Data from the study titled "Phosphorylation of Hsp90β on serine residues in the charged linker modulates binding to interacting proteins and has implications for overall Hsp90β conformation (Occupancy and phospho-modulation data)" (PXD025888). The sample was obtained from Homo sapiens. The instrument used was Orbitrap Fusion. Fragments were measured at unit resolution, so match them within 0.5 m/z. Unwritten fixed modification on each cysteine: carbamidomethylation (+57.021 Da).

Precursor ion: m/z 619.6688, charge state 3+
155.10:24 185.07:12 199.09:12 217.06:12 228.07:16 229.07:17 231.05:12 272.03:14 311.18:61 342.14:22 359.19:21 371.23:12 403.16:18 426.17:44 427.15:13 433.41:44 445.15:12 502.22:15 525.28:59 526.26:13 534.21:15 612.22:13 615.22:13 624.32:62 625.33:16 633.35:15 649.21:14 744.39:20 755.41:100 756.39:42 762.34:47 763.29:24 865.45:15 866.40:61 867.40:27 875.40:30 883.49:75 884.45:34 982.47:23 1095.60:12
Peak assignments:
  155.10 y1+ +K[+8.0142]
  311.18 y3+ +GV
  426.17 y4+ +D
  525.28 y5+ +V
  624.32 y6+ +V
  755.41 y7+ +M
  883.49 y8+ +Q
  982.47 y9+ +V
  1095.60 y10+ +L
  534.21 b5+
  633.35 b6+ +V
  762.34 b7+ +E
  875.40 b8+ +L
  865.45 y8-H2O+
  615.22 b6-H2O+
  744.39 b7-H2O+
  427.15 y4+ isotope
  526.26 y5+ isotope
  625.33 y6+ isotope
  756.39 y7+ isotope
  763.29 b7+ isotope
  884.45 y8+ isotope
Possible peptides: {"LGFSEVELVQMVVDGVK[+8.0142]": "confident"}
Modifications: a heavy SILAC label on K17
Elemental formula: C77[13C]6H137N17[15N]2O26S
Calculated mass: 1855.9845 Da
Precursor mass error: +0.0 ppm
Intensity explained: 68%
From protein: Creatine kinase B-type (CKB, P12277)
Position in protein: 342-358
Protein's organism: Homo sapiens
Measured neutral mass: 1855.985 Da
Residues the ladder does not order: L1-E5, G15-V16